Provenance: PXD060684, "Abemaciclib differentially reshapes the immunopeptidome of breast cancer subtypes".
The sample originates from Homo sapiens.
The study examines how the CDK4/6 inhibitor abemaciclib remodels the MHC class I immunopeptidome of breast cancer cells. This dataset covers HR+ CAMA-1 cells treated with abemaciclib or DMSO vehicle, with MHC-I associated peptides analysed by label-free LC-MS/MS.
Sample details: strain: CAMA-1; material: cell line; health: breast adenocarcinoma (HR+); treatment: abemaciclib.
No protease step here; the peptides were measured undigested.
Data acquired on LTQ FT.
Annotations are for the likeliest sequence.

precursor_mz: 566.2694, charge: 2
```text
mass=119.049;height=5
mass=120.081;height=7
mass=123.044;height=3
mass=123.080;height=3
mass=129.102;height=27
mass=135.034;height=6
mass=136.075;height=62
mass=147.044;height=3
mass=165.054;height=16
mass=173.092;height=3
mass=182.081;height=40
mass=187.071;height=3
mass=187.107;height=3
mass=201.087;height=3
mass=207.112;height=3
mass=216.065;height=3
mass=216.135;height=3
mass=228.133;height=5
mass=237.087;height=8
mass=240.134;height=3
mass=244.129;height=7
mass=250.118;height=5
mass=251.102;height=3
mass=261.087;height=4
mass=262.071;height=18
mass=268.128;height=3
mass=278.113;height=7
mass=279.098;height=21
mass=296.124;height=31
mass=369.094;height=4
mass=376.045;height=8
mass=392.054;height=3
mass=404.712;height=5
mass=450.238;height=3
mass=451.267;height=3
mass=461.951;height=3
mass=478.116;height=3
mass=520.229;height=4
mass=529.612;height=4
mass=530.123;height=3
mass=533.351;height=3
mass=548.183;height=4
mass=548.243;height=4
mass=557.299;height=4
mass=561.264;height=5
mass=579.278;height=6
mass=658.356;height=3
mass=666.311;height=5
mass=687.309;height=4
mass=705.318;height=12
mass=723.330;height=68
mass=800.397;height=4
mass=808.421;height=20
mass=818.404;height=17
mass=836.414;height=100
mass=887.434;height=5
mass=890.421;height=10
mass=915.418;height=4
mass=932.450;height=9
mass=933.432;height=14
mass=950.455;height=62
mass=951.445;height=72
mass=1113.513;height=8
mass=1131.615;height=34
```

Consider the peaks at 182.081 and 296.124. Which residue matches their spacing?
The spacing comes out at 114.043. That corresponds to asparagine (N), residue mass 114.043.

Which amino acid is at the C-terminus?
Tyrosine, i.e. Y.

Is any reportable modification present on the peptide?
None to report.

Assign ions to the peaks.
{"836.414": "b8", "723.330": "b7", "136.075": "imm(Y)", "950.455": "b9", "182.081": "y1", "296.124": "y2", "279.098": "y2-17", "808.421": "a8", "818.404": "b8-18", "933.432": "b9-17", "705.318": "b7-18", "932.450": "b9-18", "120.081": "imm(F)", "278.113": "y2-18", "579.278": "b5", "561.264": "b5-18", "666.311": "b6", "228.133": "int. IN", "450.238": "b4", "216.135": "b2"}

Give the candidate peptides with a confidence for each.
- KSFSESGINY (confidence 99%)

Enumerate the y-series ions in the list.
y1 and y2.

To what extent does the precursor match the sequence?
That is an error of -0.1 ppm, since the calculated m/z is 566.2695.

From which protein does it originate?
Dolichol-phosphate mannosyltransferase subunit 1 (DPM1, O60762), residues 49 to 58.